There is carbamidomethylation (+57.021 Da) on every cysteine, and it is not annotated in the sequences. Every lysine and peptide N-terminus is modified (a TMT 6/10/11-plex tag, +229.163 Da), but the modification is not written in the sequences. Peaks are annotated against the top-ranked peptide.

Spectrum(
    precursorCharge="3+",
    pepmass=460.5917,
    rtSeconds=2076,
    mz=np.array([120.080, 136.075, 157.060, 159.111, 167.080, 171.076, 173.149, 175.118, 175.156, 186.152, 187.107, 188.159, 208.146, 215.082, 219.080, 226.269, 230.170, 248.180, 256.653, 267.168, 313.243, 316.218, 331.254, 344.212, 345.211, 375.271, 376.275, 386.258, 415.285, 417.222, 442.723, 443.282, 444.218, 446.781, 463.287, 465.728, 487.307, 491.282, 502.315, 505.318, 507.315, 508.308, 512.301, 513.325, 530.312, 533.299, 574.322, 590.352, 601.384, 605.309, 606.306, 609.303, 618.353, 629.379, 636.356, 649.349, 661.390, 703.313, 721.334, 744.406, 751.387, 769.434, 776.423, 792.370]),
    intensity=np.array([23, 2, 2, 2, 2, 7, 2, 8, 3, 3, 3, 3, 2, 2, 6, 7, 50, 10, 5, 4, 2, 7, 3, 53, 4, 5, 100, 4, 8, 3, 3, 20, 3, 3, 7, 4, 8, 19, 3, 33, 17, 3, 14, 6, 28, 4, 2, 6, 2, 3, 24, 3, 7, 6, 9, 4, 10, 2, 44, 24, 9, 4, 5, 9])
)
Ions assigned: y1 +K at 376.275, y2 +E at 505.318, y3 +M at 636.356, y4 +D at 751.387, b1 +N at 344.212, b2 +V at 443.282, b3 +S at 530.312, b4 +V at 629.379, b5 +D at 744.406, y2-H2O at 487.307, y3-H2O at 618.353, b3-H2O at 512.301, a1 at 316.218, a2 at 415.285, a3 at 502.315, a4 at 601.384, internal-VS-CO at 159.111, internal-VS at 187.107, whole tag at 230.170
Peptide: NVSVDMEK (confidence 99%)
PTMs: only the fixed ones; Calculated monoisotopic mass: 1378.7532 Da; Explained intensity: 57%; Bond coverage: 7 of 7; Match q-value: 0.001; Species: Homo sapiens; Neutral mass: 1378.753 Da

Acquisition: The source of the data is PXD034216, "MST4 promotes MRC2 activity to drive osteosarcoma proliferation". The specimen is from Homo sapiens. Sample conditions: strain: SaOS-2; material: osteosarcoma cells; tmt mix: MST4 overexpression and empty vector control, three replicates each. The enzyme used for digestion was trypsin. The instrument in this experiment was Orbitrap Fusion; ions were fragmented by HCD.